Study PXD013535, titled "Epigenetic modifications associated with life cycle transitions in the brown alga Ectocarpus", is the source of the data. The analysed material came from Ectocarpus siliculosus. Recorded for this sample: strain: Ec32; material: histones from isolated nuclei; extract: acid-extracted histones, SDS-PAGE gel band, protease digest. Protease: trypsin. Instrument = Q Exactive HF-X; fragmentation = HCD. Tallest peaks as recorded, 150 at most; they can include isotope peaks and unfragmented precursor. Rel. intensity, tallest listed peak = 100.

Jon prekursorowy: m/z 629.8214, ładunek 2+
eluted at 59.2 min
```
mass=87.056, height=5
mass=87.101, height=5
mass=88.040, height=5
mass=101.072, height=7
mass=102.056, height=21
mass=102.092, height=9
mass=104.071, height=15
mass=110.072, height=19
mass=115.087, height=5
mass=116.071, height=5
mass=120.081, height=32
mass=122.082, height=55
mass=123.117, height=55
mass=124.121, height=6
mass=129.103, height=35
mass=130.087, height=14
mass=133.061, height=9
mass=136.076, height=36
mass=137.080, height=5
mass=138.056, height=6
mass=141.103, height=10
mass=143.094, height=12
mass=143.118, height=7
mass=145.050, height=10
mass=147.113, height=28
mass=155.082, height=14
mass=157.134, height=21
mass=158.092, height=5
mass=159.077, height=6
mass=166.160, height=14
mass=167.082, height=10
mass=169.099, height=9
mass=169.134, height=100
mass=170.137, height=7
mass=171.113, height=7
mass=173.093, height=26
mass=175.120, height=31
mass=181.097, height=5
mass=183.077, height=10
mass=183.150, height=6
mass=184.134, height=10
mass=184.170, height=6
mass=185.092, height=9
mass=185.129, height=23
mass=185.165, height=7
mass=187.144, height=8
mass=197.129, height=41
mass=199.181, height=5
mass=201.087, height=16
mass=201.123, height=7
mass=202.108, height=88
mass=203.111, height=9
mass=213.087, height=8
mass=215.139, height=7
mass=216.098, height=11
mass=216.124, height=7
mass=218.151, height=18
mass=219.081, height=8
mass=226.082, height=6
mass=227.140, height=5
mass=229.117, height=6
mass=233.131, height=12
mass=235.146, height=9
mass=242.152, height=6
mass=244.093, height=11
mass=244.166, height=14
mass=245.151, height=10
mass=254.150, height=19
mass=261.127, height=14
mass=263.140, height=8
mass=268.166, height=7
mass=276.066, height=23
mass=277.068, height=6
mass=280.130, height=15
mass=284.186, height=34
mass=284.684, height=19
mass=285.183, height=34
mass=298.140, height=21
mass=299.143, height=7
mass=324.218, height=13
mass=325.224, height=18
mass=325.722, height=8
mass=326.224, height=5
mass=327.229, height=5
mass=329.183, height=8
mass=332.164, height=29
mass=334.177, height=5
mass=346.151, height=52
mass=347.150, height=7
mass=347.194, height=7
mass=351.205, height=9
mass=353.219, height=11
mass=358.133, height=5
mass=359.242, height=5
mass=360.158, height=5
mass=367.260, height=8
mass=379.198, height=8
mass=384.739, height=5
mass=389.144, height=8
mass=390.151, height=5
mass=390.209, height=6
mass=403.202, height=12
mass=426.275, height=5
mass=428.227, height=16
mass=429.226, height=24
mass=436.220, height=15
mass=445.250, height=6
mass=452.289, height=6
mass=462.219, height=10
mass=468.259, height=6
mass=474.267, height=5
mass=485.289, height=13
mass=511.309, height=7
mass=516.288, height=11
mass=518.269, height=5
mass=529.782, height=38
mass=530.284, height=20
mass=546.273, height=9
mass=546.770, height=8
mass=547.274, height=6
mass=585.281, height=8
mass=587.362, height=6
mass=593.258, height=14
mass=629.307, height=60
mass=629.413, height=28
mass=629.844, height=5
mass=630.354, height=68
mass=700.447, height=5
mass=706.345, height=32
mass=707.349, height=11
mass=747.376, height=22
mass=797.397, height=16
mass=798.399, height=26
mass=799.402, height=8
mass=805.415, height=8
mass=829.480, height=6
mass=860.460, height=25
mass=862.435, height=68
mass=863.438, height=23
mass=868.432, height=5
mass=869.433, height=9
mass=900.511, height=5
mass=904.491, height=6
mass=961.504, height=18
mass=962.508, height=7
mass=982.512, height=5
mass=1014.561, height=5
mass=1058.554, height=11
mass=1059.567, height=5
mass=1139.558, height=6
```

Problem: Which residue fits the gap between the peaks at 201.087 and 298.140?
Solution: That is a gap of 97.053, so it matches proline (P) (residue mass 97.053).

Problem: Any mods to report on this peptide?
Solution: No.

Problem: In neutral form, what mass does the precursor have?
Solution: Result 1257.628 Da; calc: (m/z − 1.00728) × 2.

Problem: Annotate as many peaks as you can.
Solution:
- D immonium, 88.040
- a1, 102.056
- y1-H2O, 129.103
- y1-NH3, 130.087
- y1, 147.113
- a2, 173.093
- b2-H2O, 183.077
- b2, 201.087
- y2-NH3, 201.123
- y2, 218.151
- int PVG, 254.150
- int APV, 268.166
- b3-H2O, 280.130
- b3, 298.140
- b3 M+1, 299.143
- y3-H2O, 329.183
- y3, 347.194
- int PVGV, 353.219
- int LMD, 360.158
- b4-H2O, 379.198
- b5-H2O, 436.220
- y4, 462.219
- y10++, 529.782
- y10++ M+1, 530.284
- y5, 593.258
- y6, 706.345
- y6 M+1, 707.349
- y7, 805.415
- y8, 862.435
- y8 M+1, 863.438
- y9, 961.504
- y9 M+1, 962.508
- y10, 1058.554
- y10 M+1, 1059.567

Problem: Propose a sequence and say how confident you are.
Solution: EAPVGVLMDEAK - 99%